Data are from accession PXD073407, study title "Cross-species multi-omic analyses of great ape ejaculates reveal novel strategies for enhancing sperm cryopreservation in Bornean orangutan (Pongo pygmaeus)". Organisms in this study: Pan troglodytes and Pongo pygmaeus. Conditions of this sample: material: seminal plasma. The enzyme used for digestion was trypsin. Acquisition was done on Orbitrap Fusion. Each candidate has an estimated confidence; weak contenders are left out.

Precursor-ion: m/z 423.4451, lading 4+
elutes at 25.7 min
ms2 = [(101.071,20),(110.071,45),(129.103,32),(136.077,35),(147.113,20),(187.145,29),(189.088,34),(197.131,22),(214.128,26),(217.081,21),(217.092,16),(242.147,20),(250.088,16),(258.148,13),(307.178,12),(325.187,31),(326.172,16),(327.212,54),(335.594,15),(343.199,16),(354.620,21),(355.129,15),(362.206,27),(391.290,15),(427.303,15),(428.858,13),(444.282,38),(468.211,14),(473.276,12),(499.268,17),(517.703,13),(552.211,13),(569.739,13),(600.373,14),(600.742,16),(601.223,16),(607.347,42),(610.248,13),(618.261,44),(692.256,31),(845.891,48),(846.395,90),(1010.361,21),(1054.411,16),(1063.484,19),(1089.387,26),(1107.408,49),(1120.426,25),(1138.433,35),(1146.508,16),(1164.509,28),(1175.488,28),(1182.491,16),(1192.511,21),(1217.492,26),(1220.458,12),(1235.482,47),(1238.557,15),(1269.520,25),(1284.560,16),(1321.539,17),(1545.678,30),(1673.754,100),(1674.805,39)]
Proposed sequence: QITIPSQEQEHSQK plus a calcium ion in place of two protons (+37.947 Da), site not determined
Estimated probability: 0.90
Measured neutral mass: 1689.751 Da
Peak labels: 101.071 (a1), 110.071 (Imm-H), 129.103 (y1-H2O), 147.113 (y1), 242.147 (b2), 258.148 (y2-NH3), 325.187 (b3-H2O), 326.172 (b3-NH3), 343.199 (b3), 362.206 (y3), 499.268 (y4), 517.703 (y8-NH3++), 618.261 (y10++), 845.891 (p++), 846.395 (p++ M+1), 1063.484 (b9), 1120.426 (y9-H2O), 1138.433 (y9), 1175.488 (b10-NH3), 1192.511 (b10), 1217.492 (y10-H2O), 1235.482 (y10), 1545.678 (y13-NH3)